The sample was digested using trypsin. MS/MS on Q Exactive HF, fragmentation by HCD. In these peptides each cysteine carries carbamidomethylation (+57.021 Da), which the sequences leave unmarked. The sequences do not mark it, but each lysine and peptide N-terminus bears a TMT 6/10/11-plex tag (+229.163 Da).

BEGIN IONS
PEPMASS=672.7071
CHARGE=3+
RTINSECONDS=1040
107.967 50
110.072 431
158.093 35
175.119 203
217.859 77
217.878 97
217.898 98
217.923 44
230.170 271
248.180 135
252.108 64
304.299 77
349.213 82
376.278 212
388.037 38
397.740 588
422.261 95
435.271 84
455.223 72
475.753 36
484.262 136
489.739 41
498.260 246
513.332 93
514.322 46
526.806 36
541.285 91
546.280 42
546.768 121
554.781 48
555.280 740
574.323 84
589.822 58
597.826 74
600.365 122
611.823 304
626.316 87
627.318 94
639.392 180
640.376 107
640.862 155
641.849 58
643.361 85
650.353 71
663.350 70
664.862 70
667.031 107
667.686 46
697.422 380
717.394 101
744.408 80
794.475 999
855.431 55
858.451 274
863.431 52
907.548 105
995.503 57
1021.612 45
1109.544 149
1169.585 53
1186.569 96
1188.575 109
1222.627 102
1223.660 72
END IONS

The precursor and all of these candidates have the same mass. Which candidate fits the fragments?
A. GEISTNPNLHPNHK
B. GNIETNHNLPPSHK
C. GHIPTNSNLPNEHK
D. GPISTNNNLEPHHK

GNIETNHNLPPSHK, labeled B.

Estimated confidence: confident
Fragment matches: imm(H) = 110.072; whole tag = 230.170; int(NH) = 252.108; y4^2 = 349.213; y1 = 376.278; y5^2 = 397.740; b7-NH3^2 = 489.739; b7^2 = 498.260; y2 = 513.332; b3 = 514.322; b8-H2O^2 = 546.280; b8-NH3^2 = 546.768; b8^2 = 555.280; y3 = 600.365; b9^2 = 611.823; b4 = 643.361; prec-NH3^3 = 667.031; y4 = 697.422; b5 = 744.408; y5 = 794.475; b6 = 858.451; y6 = 907.548; b7 = 995.503; y7 = 1021.612; b8 = 1109.544; b9 = 1222.627